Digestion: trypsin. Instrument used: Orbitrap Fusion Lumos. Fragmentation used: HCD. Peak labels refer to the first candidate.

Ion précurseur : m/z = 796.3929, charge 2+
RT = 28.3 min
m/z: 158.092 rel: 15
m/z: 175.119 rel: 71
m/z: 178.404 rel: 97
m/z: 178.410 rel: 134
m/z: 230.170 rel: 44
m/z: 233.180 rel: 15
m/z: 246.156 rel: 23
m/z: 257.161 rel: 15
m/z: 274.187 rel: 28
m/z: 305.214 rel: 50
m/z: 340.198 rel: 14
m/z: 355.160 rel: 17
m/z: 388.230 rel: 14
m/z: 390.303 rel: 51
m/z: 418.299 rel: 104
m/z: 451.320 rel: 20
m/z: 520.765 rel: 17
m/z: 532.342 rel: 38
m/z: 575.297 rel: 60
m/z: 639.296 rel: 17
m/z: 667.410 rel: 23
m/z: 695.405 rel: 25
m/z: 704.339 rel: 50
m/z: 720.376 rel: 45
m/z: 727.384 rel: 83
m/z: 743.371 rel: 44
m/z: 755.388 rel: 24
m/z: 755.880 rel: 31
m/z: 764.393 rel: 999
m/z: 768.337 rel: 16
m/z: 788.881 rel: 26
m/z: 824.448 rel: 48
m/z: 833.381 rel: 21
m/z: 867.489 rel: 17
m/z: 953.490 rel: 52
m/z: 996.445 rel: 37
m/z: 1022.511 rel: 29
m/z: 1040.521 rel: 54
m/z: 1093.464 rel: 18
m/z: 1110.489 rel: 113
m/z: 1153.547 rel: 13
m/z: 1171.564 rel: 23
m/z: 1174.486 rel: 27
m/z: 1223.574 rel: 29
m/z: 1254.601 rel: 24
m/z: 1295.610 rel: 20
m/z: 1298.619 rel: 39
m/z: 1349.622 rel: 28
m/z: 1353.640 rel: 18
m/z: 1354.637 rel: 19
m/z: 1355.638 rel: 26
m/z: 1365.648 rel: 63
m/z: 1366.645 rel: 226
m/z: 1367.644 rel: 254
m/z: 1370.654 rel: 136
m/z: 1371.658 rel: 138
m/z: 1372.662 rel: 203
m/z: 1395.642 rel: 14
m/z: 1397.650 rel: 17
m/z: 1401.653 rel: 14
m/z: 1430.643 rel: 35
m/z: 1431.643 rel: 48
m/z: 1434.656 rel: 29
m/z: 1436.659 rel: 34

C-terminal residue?
Arginine, R.

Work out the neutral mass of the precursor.
With 1.00728 as the proton mass, (m/z − 1.00728) × 2 = 1590.771 Da.

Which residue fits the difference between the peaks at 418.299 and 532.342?
Subtraction gives 114.043, which matches the residue mass of asparagine (N) (114.043).

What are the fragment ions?
y1 +R (175.119), y2 +V (274.187), y5 +SMM[+15.9949] (639.296), y6 +E (768.337), y9 +NYE (1174.486), b1 +[+304.2071]-I (418.299), b2 +N (532.342), b3 +Y (695.405), b4 +E (824.448), b5 +E (953.490), b6 +S (1040.521), b7 +M (1171.564), y1-NH3 (158.092), y2-NH3 (257.161), y5-CH4SO (575.297), y6-CH4SO (704.339), y7-CH4SO (833.381), y8-CH4SO (996.445), y9-CH4SO (1110.489), b6-H2O (1022.511), b7-H2O (1153.547), b8-CH4SO (1254.601), a1 (390.303), a3 (667.410), precursor-CH4SO^2 (764.393), intact tag (305.214)

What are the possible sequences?
- [+304.2071]-INYEESMM[+15.9949]VR: 95%

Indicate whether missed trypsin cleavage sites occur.
Missed cleavages: none.

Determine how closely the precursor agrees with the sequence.
The computed m/z is 796.3926; the error is therefore +0.4 ppm.